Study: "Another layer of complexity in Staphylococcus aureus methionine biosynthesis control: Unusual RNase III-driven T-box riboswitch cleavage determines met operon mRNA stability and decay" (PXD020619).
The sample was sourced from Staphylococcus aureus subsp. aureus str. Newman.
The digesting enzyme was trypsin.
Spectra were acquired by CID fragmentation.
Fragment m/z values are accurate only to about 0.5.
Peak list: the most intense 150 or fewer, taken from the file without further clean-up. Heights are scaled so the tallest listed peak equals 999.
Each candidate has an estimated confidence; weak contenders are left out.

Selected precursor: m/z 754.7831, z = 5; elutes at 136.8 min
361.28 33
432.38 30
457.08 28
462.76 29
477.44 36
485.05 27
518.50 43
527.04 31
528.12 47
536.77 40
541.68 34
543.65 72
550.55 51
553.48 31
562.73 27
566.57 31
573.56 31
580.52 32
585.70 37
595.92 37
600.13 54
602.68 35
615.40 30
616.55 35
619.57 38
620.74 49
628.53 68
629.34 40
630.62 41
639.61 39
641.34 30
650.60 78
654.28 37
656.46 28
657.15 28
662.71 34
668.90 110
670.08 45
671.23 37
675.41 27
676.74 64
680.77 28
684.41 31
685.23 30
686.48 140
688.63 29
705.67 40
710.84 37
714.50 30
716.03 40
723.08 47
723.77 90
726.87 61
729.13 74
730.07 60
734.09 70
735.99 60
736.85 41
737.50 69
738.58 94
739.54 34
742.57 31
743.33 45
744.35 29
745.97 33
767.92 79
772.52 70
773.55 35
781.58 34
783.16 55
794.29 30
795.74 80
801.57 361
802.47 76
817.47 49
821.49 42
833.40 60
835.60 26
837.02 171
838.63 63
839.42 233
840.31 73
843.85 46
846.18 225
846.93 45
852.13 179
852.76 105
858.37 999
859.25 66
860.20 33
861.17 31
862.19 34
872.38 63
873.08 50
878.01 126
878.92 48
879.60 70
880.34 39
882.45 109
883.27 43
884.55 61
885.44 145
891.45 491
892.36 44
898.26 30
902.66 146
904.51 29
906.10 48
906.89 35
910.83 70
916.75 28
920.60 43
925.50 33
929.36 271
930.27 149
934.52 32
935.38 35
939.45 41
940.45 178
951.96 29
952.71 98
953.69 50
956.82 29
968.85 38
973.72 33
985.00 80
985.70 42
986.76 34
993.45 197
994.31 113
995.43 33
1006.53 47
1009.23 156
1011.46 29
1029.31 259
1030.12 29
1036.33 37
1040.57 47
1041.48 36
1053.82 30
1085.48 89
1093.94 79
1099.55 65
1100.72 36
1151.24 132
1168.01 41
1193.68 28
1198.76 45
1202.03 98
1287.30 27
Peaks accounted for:
837.02,y13++
993.45,y16++ +QNA
1029.31,y17++ +A
686.48,y17+++
1151.24,y19++ +DE
1202.03,y20++ +T
801.57,y20+++
858.37,y22+++ +GL
891.45,y23+++ +V
940.45,y24+++ +F
839.42,b7
952.71,b8 +I
840.31,b7 13C
953.69,b8 13C
Peptide matches:
- IMTEHLNIFVGLTDEAQNAEIMIEK[Label:13C(6)15N(2)]EEDQK[Label:13C(6)15N(2)]EK[Label:13C(6)15N(2)] [0.99]
Molecular formula: C143[13C]18H261N35[15N]6O57S2 | Calculated monoisotopic mass: 3768.8652 Da | Mass error: +3.7 ppm | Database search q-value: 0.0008 | Protein: DNA-directed RNA polymerase subunit alpha (rpoA, A6QJ66) | Location: 216-247 | Protein's organism: Staphylococcus aureus | Residues the ladder does not order: I1-N7, G11-L12, D14-E15, Q17-A19, E20-K32